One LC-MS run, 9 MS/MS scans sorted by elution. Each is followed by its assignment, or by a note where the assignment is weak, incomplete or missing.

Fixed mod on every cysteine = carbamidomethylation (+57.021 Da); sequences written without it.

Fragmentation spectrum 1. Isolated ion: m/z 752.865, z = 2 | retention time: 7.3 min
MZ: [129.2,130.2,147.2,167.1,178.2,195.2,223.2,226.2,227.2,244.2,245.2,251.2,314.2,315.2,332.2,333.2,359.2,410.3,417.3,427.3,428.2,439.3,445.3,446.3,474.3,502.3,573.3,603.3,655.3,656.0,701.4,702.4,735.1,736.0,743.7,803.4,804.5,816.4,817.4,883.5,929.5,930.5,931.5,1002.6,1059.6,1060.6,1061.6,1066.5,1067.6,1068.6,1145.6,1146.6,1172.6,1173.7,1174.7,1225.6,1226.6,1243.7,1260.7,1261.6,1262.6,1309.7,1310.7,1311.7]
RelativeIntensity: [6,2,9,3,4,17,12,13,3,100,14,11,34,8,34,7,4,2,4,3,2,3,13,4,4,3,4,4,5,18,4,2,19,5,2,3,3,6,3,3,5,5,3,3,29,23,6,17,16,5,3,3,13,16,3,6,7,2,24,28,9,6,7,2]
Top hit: GHHIGAQSIEDDPK with an M+1 precursor
Conf.: 99%
Formula: C63H98N20O23
Order not fixed by the main ion series: G1-H2, S8-I9, E10-D11
Fragment annotation:
ion	m/z
y1 +K	147.2
y2 +P	244.2
y3 +D	359.2
y5 +ED	603.3
y7 +SI	803.4
y10 +GAQ	1059.6
y11 +I	1172.6
y12 +H	1309.7
b2 +GH	195.2
b3 +H	332.2
b4 +I	445.3
b5 +G	502.3
b6 +A	573.3
b7 +Q	701.4
b11	1145.6
b12 +D	1260.7
y1-H2O	129.2
y2-H2O	226.2
b3-H2O	314.2
b4-H2O	427.3
b9-H2O	883.5
b12-NH3	1243.7
a2	167.1
a4	417.3
b4 isotope	446.3
b7 isotope	702.4
y10 isotope	1060.6

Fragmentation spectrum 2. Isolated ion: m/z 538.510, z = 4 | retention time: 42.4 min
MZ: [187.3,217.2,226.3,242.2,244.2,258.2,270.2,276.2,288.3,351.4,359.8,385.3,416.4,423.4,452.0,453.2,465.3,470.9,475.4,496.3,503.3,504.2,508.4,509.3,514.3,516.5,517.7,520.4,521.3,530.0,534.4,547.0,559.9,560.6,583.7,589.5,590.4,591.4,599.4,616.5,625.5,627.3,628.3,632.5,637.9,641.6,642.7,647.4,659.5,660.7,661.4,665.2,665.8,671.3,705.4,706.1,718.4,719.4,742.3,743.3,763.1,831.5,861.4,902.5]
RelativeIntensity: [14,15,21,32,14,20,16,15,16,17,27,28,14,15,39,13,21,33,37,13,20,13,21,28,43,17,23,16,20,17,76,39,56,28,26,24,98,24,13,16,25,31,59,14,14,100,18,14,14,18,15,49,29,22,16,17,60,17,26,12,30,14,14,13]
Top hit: GTED[-18.0106]ELDKYSEALKDAQEK
Conf.: 45%
Alternatives: GT[-18.0106]EDELDKYSEALKDAQEK (prob. 15%); GTE[-18.0106]DELDKYSEALKDAQEK (prob. 10%); GTEDE[-18.0106]LDKYSEALKDAQEK (prob. 10%); none of these (prob. 20%)
Positional isomers that this scan does not fully resolve.
Fragment annotation (best match):
ion	m/z
y2 +EK	276.2
y4 +AQ	475.4
y5 +D	590.4
y6 +K	718.4
y6²⁺	359.8
y7 +L	831.5
y7²⁺	416.4
y8 +A	902.5
y8²⁺	452.0
y9²⁺ +E	516.5
y10²⁺ +S	559.9
y11²⁺ +Y	641.6
y12²⁺ +K	705.4
y12³⁺	470.9
y13²⁺ +D	763.1
y14³⁺ +L	547.0
y17³⁺ +ED[-18.0106]E	665.2
b3 +GTE	288.3
b5 +D[-18.0106]E	514.3
b6 +L	627.3
b7 +D	742.3
b11²⁺	625.5
y2-H2O	258.2
p-H2O⁴⁺	534.4
y5 isotope	591.4
y6 isotope	719.4
b7 isotope	743.3

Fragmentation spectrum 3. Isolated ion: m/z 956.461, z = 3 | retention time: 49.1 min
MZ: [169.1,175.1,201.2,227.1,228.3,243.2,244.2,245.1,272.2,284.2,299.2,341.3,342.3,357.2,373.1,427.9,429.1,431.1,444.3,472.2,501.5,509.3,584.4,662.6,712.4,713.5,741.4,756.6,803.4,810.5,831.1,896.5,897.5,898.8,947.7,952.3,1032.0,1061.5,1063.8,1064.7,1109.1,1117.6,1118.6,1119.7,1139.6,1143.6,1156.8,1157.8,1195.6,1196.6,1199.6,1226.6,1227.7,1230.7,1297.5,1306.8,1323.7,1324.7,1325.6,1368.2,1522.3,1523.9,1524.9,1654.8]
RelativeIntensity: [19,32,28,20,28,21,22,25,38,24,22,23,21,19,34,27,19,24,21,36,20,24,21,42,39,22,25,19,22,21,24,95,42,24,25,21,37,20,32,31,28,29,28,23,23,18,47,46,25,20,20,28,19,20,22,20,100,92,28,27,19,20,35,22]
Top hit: EAALNNQPM[+15.9949]QVMAEPSNEPSPALFHK with an M+1 precursor
Conf.: 55%
Alternatives: EAALNNQP[+15.9949]MQVMAEPSNEPSPALFHK with an M+1 precursor (prob. 20%); EAALNNQPMQVM[+15.9949]AEPSNEPSPALFHK with an M+1 precursor (prob. 10%)
Positional isomers that this scan does not fully resolve.
Fragment annotation (best match):
ion	m/z
y2 +HK	284.2
y6	712.4
y8 +PS	896.5
y10 +NE	1139.6
y11 +S	1226.6
y12 +P	1323.7
y12²⁺	662.6
y14 +AE	1523.9
y15 +M	1654.8
y19²⁺	1063.8
b2 +EA	201.2
b3 +A	272.2
b7	741.4
b11-NH3	1195.6
b21-H2O²⁺	1117.6
a3	244.2
y6 isotope	713.5
y8 isotope	897.5
b11-NH3 isotope	1196.6
y11 isotope	1227.7
y12 isotope	1324.7

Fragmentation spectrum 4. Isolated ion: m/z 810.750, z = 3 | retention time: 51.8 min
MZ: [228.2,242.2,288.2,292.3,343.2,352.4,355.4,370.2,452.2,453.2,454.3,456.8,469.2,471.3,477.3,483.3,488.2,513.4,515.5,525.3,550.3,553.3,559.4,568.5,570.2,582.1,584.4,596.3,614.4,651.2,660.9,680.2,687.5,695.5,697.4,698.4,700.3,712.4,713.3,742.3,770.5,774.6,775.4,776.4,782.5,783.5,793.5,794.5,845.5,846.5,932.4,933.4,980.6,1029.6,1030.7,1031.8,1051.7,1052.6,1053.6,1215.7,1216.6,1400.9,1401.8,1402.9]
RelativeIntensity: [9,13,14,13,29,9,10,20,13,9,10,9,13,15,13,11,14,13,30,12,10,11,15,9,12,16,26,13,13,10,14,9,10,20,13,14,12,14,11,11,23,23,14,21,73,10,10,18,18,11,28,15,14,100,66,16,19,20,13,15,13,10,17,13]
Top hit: YVIHTVGPIAYGEPSASQAAELR with an M+1 precursor
Conf.: 45%
Alternatives: YVIHTVGPIAYGEPSASQ[+0.9840]AAELR (prob. 10%); none of these (prob. 45%)
A deamidated peptide is hard to tell from a heavier isotope of the unmodified one.
Fragment annotation (best match):
ion	m/z
y2 +LR	288.2
y4 +AE	488.2
y5 +A	559.4
y6 +Q	687.5
y7 +S	774.6
y8 +A	845.5
y9 +S	932.4
y10 +P	1029.6
y10²⁺	515.5
y12 +GE	1215.7
b4	513.4
b5 +T	614.4
b7 +VG	770.5
b9 +PI	980.6
b10 +A	1051.7
b13 +YGE	1400.9
y4-NH3	471.3
b6-H2O	695.5
y7 isotope	775.4
y8 isotope	846.5
y9 isotope	933.4
y10 isotope	1030.7
y12 isotope	1216.6

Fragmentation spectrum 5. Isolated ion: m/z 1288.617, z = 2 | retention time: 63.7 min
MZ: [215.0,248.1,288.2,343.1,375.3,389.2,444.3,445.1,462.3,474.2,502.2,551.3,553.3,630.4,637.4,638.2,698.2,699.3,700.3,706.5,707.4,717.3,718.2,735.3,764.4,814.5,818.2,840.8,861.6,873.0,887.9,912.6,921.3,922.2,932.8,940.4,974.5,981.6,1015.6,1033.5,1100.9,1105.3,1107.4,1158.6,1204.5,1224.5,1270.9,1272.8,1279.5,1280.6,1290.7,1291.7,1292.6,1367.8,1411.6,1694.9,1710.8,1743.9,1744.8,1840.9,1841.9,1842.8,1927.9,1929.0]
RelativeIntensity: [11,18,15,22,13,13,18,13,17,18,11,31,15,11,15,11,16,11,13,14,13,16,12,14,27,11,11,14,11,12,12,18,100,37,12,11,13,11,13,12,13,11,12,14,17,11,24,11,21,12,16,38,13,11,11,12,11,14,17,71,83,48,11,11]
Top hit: CSLTWSPPLQDGGSDISHYVVEK with an M+1 precursor
Conf.: 98%
Formula: C113H171N29O38S
Order not fixed by the main ion series: C1-S2, L3-T4, P8-D11, G12-D15, S17-H18, V21-K23
Fragment annotation:
ion	m/z
y3 +VEK	375.3
y4 +V	474.2
y5 +Y	637.4
y7 +SH	861.6
y8 +I	974.5
y12	1290.7
y16	1743.9
y17 +P	1840.9
y17²⁺	921.3
y18 +S	1927.9
b2 +CS	248.1
b4 +LT	462.3
b6 +WS	735.3
y10-H2O	1158.6
b3-H2O	343.1
b4-H2O	444.3
b5-H2O	630.4
b6-H2O	717.3
b7-H2O	814.5
y16 isotope	1744.8
y17 isotope	1841.9
y18 isotope	1929.0

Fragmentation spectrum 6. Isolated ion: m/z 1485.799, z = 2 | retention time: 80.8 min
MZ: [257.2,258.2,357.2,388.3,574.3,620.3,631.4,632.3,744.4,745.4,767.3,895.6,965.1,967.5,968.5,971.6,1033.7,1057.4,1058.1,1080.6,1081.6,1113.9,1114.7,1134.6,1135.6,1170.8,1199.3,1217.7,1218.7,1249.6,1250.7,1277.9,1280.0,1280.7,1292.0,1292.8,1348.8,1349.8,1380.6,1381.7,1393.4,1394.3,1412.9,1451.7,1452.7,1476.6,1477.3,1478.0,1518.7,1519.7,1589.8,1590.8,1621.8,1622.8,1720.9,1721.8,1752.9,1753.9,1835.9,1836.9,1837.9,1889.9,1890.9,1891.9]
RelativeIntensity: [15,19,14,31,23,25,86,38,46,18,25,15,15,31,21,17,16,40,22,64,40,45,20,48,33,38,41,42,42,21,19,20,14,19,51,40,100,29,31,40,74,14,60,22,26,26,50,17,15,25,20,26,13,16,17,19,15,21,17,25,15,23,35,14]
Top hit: GKPEAHFSLIHYAGIVDYNIIGWLQK with an M+1 precursor
Conf.: 60%
Alternatives: GKPEAHFSLIHYAGIVDYN[+0.9840]IIGWLQK (prob. 35%)
A deamidated peptide is hard to tell from a heavier isotope of the unmodified one.
Fragment annotation (best match):
ion	m/z
y3 +LQK	388.3
y4 +W	574.3
y5 +G	631.4
y6 +I	744.4
y8 +NI	971.6
y9 +Y	1134.6
y10 +D	1249.6
y11 +V	1348.8
y13 +GI	1518.7
y14 +A	1589.8
y15 +Y	1752.9
y16 +H	1889.9
y22²⁺	1280.0
b6	620.3
b7 +F	767.3
b9 +SL	967.5
b10 +I	1080.6
b11 +H	1217.7
b12 +Y	1380.6
b13 +A	1451.7
b15 +GI	1621.8
b16 +V	1720.9
b17 +D	1835.9
y2-H2O	257.2
y2-NH3	258.2
y5 isotope	632.3
y6 isotope	745.4
b9 isotope	968.5
b10 isotope	1081.6
y9 isotope	1135.6
y10 isotope	1250.7
y11 isotope	1349.8
b15 isotope	1622.8
b16 isotope	1721.8

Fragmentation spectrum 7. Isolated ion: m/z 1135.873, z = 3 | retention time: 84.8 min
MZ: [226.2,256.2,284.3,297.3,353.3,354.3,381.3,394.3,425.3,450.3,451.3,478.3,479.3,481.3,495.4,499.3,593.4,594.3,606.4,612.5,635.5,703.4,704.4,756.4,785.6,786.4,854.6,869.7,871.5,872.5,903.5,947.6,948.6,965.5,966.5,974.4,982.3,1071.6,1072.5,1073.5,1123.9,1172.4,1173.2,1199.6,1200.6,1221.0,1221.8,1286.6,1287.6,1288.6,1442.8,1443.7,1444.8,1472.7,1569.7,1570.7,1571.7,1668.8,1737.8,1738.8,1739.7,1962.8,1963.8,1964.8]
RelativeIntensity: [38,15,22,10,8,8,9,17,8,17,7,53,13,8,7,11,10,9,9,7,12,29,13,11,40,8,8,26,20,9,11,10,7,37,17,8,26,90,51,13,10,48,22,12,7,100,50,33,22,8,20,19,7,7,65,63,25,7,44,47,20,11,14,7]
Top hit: GVSSPIAGPAQPPPWPQ[+0.9840]PAPWSQPAFYDSSER
Conf.: 70%
Alternatives: GVSSPIAGPAQPPPWPQPAPWSQ[+0.9840]PAFYDSSER (prob. 15%); none of these (prob. 15%)
Positional isomers that this scan does not fully resolve.
Fragment annotation (best match):
ion	m/z
y4	478.3
y5 +D	593.4
y5²⁺	297.3
y6 +Y	756.4
y7 +F	903.5
y8 +A	974.4
y9 +P	1071.6
y10 +Q	1199.6
y11 +S	1286.6
y12 +W	1472.7
y13 +P	1569.7
y13²⁺	785.6
y15 +PA	1737.8
y15²⁺	869.7
y17 +PQ[+0.9840]	1963.8
y17²⁺	982.3
y19²⁺ +PW	1123.9
y20²⁺ +P	1172.4
y21²⁺ +P	1221.0
b7	612.5
b11	965.5
b15	1442.8
b17 +PQ[+0.9840]	1668.8
b3-H2O	226.2
b11-H2O	947.6
y4 isotope	479.3
b11 isotope	966.5
y9 isotope	1072.5
y10 isotope	1200.6
y11 isotope	1287.6
b15 isotope	1443.7
y13 isotope	1570.7
y15 isotope	1738.8
y17 isotope	1964.8

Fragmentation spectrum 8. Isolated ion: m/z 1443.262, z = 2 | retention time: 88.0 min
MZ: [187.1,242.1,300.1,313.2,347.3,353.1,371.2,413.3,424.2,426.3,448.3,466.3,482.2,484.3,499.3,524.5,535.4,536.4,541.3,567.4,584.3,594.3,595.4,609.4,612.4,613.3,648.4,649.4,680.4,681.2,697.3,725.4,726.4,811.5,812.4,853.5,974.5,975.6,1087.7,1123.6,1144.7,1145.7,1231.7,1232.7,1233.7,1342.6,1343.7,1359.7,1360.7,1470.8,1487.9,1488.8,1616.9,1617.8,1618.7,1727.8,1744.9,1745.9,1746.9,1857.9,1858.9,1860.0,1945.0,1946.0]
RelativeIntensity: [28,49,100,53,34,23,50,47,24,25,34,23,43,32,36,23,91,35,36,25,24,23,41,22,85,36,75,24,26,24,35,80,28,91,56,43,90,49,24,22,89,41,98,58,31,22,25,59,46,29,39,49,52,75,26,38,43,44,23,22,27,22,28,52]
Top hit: LGELQALQSSLQEQQSGLYYLSTTVK with an M+1 precursor
Conf.: 98%
Formula: C127H206N32O44
Order not fixed by the main ion series: L1-E3, T24-K26
Fragment annotation:
ion	m/z
y3 +TVK	347.3
y4 +T	448.3
y5 +S	535.4
y6 +L	648.4
y7 +Y	811.5
y8 +Y	974.5
y9 +L	1087.7
y10 +G	1144.7
y11 +S	1231.7
y12 +Q	1359.7
y13 +Q	1487.9
y14 +E	1616.9
y15 +Q	1744.9
y16 +L	1857.9
y17 +S	1945.0
b3 +LGE	300.1
b4 +L	413.3
b5 +Q	541.3
b6 +A	612.4
b7 +L	725.4
b8 +Q	853.5
y12-NH3	1342.6
y13-NH3	1470.8
b6-H2O	594.3
b6-NH3	595.4
b11-NH3	1123.6
a6	584.3
y5 isotope	536.4
b6 isotope	613.3
y6 isotope	649.4
b7 isotope	726.4
y7 isotope	812.4
y8 isotope	975.6
y10 isotope	1145.7
y11 isotope	1232.7
y12 isotope	1360.7
y15 isotope	1745.9
y16 isotope	1858.9

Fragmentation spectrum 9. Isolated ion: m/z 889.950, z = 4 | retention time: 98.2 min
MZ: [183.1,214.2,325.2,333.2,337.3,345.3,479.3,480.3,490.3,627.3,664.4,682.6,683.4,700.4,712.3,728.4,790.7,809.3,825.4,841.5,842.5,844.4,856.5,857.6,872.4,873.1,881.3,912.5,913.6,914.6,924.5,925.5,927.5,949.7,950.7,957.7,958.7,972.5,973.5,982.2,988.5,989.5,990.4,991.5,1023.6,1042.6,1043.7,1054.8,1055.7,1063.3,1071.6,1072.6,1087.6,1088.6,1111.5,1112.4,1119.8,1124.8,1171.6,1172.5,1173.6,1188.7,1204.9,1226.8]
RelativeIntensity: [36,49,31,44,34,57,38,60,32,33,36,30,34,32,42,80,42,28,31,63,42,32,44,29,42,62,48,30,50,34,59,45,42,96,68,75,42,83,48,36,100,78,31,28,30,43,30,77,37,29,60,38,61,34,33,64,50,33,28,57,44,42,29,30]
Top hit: VNVKN[+0.9840]EEIDEMIKEAPGPINFTVFLTM[+15.9949]FGEK
Conf.: 75%
Alternatives: VNVKN[+0.9840]EEIDEMIKEAP[+15.9949]GPINFTVFLTMFGEK (prob. 20%)
Positional isomers that this scan does not fully resolve.
Fragment annotation (best match):
ion	m/z
y3 +GEK	333.2
y4 +F	480.3
y5 +M[+15.9949]	627.3
y6 +T	728.4
y7 +L	841.5
y8 +F	988.5
y9 +V	1087.6
y10 +T	1188.7
y19²⁺	1071.6
b2 +VN	214.2
b8	927.5
b9 +D	1042.6
b10 +E	1171.6
b15²⁺	872.4
b17²⁺ +PG	949.7
b19²⁺ +PI	1054.8
b20²⁺ +N	1111.5
y19-NH3²⁺	1063.3
y7 isotope	842.5
y8 isotope	989.5
b9 isotope	1043.7
y9 isotope	1088.6

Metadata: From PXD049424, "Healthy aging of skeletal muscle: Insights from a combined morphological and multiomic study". The sample derives from Homo sapiens. Digested with trypsin. Tandem mass spectra were obtained on Orbitrap Fusion Lumos by means of HCD fragmentation. Fragment m/z values are accurate only to about 0.5.